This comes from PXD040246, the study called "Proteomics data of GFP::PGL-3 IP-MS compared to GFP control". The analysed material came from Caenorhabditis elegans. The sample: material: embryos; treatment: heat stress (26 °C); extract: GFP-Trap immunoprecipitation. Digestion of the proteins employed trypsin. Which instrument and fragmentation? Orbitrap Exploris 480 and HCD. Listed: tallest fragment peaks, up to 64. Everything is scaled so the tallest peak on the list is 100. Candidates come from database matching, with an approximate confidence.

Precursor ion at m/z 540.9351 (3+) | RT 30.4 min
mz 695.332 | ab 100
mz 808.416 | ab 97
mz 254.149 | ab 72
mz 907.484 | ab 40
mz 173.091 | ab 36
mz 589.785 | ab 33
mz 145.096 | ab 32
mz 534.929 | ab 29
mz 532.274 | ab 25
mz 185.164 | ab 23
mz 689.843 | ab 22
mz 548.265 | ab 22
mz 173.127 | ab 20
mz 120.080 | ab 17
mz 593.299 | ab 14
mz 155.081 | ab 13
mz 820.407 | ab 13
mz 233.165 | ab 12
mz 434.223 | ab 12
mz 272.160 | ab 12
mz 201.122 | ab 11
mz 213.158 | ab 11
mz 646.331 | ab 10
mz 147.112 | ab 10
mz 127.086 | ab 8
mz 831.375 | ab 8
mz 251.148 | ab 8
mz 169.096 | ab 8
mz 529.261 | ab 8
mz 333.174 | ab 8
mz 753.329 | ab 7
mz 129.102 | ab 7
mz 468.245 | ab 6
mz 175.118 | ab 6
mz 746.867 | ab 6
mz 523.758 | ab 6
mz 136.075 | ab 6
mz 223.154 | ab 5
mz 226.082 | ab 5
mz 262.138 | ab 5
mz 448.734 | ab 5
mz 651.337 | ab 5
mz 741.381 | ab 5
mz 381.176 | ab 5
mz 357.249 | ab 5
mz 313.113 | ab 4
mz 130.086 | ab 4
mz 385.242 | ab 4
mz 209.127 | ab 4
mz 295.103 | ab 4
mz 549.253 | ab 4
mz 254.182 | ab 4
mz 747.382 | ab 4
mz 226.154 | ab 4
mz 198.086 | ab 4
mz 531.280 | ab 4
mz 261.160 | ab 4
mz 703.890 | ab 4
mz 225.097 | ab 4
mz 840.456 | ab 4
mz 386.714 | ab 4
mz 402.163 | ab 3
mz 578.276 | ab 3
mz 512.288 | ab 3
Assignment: QNSLDQYGWRPTR (high)
Modifications: none
Elemental formula: C70H105N23O22
Calculated mass: 1619.7805 Da
Precursor error: +1.9 ppm
Intensity explained: 19%
Cleavages seen: 8 of 12
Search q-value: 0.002
Ion assignments: {"136.075": "Imm-Y", "175.118": "y(1)", "225.097": "b(2)-H2O", "226.082": "b(2)-NH3", "313.113": "b(3)-NH3", "386.714": "y(6)²⁺", "468.245": "y(7)²⁺", "512.288": "y(4)-NH3", "523.758": "y(8)-NH3²⁺", "532.274": "y(8)²⁺", "534.929": "parent-H2O³⁺", "589.785": "y(9)²⁺", "646.331": "y(10)²⁺", "689.843": "y(11)²⁺", "746.867": "y(12)²⁺"}